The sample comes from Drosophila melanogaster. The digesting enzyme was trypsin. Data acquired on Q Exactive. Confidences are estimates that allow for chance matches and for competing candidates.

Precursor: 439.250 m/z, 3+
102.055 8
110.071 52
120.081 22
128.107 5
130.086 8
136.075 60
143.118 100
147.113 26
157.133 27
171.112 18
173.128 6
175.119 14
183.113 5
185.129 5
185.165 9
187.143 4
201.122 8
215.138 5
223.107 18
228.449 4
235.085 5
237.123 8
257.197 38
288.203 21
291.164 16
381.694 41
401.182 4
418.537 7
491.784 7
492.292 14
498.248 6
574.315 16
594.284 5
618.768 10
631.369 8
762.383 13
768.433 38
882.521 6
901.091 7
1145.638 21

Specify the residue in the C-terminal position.
K, that is, lysine.

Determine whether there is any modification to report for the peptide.
Negative.

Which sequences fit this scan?
AVYTIHQVLGSK [confident, 99%]

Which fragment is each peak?
110.07 (immonium H), 130.09 (y1-17), 136.08 (immonium Y), 143.12 (a2), 147.11 (y1), 171.11 (b2), 187.14 (TI-28 internal), 215.14 (TI internal), 291.16 (y3), 491.78 (y9(2+)), 631.37 (y6), 768.43 (y7), 1145.64 (y10)